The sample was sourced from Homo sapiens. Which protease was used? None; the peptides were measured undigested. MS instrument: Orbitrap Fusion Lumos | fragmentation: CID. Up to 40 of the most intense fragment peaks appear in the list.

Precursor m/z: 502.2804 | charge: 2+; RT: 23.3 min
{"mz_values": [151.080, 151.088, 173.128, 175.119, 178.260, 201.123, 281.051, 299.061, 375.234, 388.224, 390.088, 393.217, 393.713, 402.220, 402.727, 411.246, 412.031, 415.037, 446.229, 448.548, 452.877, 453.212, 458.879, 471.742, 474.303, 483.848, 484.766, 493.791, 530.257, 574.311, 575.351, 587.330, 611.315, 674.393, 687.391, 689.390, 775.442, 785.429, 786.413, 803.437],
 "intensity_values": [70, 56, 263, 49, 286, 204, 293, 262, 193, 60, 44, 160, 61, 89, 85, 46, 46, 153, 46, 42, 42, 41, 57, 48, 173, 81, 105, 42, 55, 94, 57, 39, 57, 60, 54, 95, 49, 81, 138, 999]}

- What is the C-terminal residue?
  R (arginine).

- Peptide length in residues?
  It contains 9 residues.

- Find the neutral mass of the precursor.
  1002.546 Da, which is the difference m/z − 1.00728 multiplied by 2.

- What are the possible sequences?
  {"TVNNTVTVR": "99%"}

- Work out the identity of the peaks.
  173.13 (a2) | 175.12 (y1) | 201.12 (b2) | 375.23 (y3) | 393.22 (y7-H2O^2) | 402.22 (y7^2) | 474.30 (y4) | 530.26 (b5) | 575.35 (y5) | 611.32 (b6-H2O) | 689.39 (y6) | 785.43 (y7-H2O) | 786.41 (y7-NH3) | 803.44 (y7)